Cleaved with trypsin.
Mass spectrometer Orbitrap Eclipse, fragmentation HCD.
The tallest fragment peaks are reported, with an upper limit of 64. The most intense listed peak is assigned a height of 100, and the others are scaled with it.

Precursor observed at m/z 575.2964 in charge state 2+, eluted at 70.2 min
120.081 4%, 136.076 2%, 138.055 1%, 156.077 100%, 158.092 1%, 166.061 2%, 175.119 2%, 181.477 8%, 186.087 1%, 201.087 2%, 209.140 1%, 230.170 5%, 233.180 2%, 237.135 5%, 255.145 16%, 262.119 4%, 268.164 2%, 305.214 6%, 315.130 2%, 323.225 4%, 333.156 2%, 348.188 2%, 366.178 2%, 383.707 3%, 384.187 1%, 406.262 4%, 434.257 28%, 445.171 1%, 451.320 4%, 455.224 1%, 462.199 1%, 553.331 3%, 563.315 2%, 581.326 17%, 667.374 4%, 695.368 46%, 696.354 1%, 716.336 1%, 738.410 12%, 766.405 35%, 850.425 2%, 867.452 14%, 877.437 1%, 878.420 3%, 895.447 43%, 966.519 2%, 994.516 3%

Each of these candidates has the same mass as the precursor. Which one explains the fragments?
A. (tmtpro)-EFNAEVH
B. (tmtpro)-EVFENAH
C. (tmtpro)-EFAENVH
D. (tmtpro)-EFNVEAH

A, that is, (tmtpro)-EFNAEVH. b and y ions matched to peaks: 11 for A, 4 for B, 7 for C and 7 for D.

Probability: 0.99
Ions assigned:
  120.081 immonium F
  156.077 y1
  158.092 int. NA-CO
  186.087 int. NA
  201.087 int. AE
  237.135 y2-H2O
  255.145 y2
  262.119 int. FN
  305.214 whole tag
  315.130 int. NAE
  333.156 int. FNA
  366.178 y3-H2O
  384.187 y3
  406.262 a1
  434.257 b1
  455.224 y4
  462.199 int. FNAE
  553.331 a2
  563.315 b2-H2O
  581.326 b2
  667.374 a3
  695.368 b3
  716.336 y6
  738.410 a4
  766.405 b4
  867.452 a5
  877.437 b5-H2O
  878.420 b5-NH3
  895.447 b5
  966.519 a6
  994.516 b6